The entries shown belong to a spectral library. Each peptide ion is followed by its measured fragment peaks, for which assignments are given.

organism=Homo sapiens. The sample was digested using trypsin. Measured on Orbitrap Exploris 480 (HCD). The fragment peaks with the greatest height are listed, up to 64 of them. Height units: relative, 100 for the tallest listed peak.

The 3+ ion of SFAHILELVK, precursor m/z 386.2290
120.081 58 immonium F
125.070 3
129.102 27 y1-H2O
130.087 35 y1-NH3
131.071 5
133.086 11
142.108 4
144.081 7
147.066 4
147.113 40 y1
162.092 13
166.061 8
175.118 4
177.113 4
181.109 13 int(AH-CO)
191.118 5
192.078 13
197.132 4
205.107 3
207.113 100 a2
209.103 46 int(AH)
215.139 4 int(LE-CO)
223.156 9 int(HI-CO)
227.176 5 int(IL)
228.454 18
228.486 16
235.113 4
243.135 10 int(LE)
246.181 15 y2
251.151 10 int(HI)
266.735 4
295.177 7
322.188 11 int(AHI)
341.182 11
356.172 12 int(FAH)
356.220 19 int(ILE)
359.265 6 y3
415.207 5 a4
426.270 30 y7++
443.206 10 b4
461.788 9 y8++
470.300 5 y4-H2O
488.304 7 y4
493.276 4 int(HILE)
535.320 4 y9++
536.321 6
556.293 5 b5
562.715 3
564.317 14
601.385 18 y5
606.359 9
671.352 5
677.404 8
711.380 11
714.477 29 y6
824.457 5
1171.905 5
Estimated probability: 99%

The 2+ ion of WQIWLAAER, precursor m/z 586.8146
120.081 58
129.102 45
130.065 18
130.086 10
131.118 8
132.081 11
136.076 34
143.118 11
147.113 21
155.082 10
159.092 100 immonium W
169.134 12
170.060 48
171.113 8
173.092 13
173.129 50
175.119 36 y1
180.102 77
187.087 16
197.129 18
201.123 24
204.113 26
204.135 9
216.098 16
219.149 9
228.463 19
233.132 13
242.151 10
244.101 13
261.127 61
298.119 31 b2-NH3
300.170 9
315.145 37 b2
327.130 7
342.202 8
343.108 10
374.211 10
375.198 8 y3
384.224 8
399.166 16
400.700 10
402.235 62
428.232 7 b3
446.238 24 y4
512.249 9
517.256 14
558.333 7
559.323 25 y5
601.391 8
689.376 24
703.342 10
714.482 16
743.405 7
745.399 75 y6
800.394 69
858.483 91 y7
905.484 13
913.477 32
930.505 7
953.433 8
969.514 30 y8-NH3
973.576 7
986.546 18 y8
1041.545 6
Estimated probability: 99%

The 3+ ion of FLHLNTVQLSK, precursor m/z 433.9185
120.081 100 immonium F
124.112 8
129.102 37 y1-H2O
130.067 6
130.086 12 y1-NH3
136.076 97
143.118 7
147.113 21 y1
157.134 26
158.093 6
159.092 5
169.133 59
173.129 7
175.090 6
175.119 23
185.129 10
196.145 5
203.085 12
214.154 5
217.137 24
219.135 5
223.156 5
224.141 5
225.098 7
228.135 6
228.463 51
228.494 5
233.165 6 a2
234.120 5
234.147 14 y2
235.145 8
236.144 5
245.132 9
249.160 5
251.151 5
277.155 4
288.202 6
296.135 7
310.176 8
316.169 6
317.172 6
347.229 5 y3
348.193 5
398.218 10 b3
416.696 5
417.258 9
457.279 8 y4-H2O
458.259 17 y4-NH3
475.289 9 y4
504.277 7
534.263 5
535.277 4
605.312 31
606.306 18
625.341 7 b5
636.380 7
704.373 11
705.375 13
708.393 5 b6-H2O
726.390 6 b6
867.424 6
868.442 15
869.435 14
1172.007 5
Estimated probability: 99%